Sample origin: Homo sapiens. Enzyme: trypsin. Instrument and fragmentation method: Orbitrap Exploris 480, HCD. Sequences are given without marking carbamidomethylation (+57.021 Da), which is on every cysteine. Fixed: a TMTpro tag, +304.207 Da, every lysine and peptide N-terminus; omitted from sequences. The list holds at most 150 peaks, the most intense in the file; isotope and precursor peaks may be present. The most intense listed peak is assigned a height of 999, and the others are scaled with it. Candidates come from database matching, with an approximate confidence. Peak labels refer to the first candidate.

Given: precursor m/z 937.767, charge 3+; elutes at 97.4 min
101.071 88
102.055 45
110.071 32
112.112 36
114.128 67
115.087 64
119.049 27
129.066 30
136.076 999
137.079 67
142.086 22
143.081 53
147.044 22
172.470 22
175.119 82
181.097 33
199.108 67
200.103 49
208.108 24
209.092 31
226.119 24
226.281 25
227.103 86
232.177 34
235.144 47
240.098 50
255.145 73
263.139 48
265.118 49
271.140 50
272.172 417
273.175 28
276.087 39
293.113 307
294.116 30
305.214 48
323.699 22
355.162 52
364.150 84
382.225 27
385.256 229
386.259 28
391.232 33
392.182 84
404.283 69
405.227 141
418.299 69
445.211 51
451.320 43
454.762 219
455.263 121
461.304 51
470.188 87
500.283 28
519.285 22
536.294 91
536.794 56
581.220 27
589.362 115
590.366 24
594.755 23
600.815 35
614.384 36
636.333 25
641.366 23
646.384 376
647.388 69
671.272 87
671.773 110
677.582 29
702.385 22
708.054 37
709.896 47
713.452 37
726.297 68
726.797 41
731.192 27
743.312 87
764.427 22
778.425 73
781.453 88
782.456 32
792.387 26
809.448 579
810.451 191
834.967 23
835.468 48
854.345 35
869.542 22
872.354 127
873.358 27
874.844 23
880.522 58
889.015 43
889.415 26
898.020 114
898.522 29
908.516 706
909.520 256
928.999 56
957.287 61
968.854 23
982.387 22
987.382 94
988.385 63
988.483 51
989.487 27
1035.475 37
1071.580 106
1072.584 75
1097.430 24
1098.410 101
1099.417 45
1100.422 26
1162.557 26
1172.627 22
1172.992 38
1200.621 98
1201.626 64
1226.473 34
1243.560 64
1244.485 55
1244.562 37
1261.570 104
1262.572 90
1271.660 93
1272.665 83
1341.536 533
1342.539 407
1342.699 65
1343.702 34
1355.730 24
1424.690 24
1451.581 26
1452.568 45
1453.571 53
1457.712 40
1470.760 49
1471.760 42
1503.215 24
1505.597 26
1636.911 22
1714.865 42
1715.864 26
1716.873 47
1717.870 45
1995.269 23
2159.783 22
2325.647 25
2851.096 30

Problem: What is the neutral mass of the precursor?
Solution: By the relation M = (m/z − 1.00728) × 3, M is 2810.279 Da.

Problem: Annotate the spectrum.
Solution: 175.119 y1, 272.172 y2, 385.256 y3, 500.283 y4, 743.312 y5, 872.354 y6, 987.382 y7, 1244.485 y9, 1341.536 y10, 671.272 y10^2, 404.283 b1, 461.304 b2, 589.362 b3, 646.384 b4, 809.448 b5, 908.516 b6, 1071.580 b7, 1200.621 b8, 1271.660 b9, 1342.699 b10, 1470.760 b11, 255.145 y2-NH3, 854.345 y6-H2O, 1097.430 y8-H2O, 1098.410 y8-NH3, 1226.473 y9-H2O, 1451.581 y11-H2O, 1452.568 y11-NH3, 781.453 a5, 880.522 a6, 1172.627 a8, 115.087 AA-CO internal, 143.081 AA internal, 199.108 PE-CO internal, 200.103 AQ internal, 209.092 PE-H2O internal, 226.119 QP internal, 227.103 PE internal, 235.144 YV-CO internal, 263.139 YV internal, 265.118 YE-CO internal, 271.140 AAQ internal, 293.113 YE internal, 355.162 QPE internal, 364.150 YEA internal, 392.182 VYE internal, 470.188 PEQD internal, 101.071 Q immonium, 102.055 E immonium, 136.076 Y immonium, 305.214 whole tag, 137.079 Y immonium isotope, 273.175 y2 isotope, 294.116 YE internal isotope, 386.259 y3 isotope, 590.366 b3 isotope, 647.388 b4 isotope, 671.773 y10^2 isotope, 782.456 a5 isotope, 810.451 b5 isotope, 873.358 y6 isotope, 909.520 b6 isotope, 988.385 y7 isotope, 1072.584 b7 isotope, 1099.417 y8-NH3 isotope, 1100.422 y8-NH3 2nd isotope, 1201.626 b8 isotope, 1272.665 b9 isotope, 1342.539 y10 isotope, 1343.702 b10 isotope, 1453.571 y11-NH3 isotope, 1471.760 b11 isotope

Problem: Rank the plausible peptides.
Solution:
- VGQGYVYEAAQPEQDEY[Phospho]DIPR - 0.99

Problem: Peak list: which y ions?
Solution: y1, y2, y3, y4, y5, y6, y7, y9 and y10.

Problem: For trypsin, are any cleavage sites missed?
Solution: It has none.

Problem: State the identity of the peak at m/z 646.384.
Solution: m/z 646.384 represents b4, namely the first 4 residues (VGQG), charge 1+.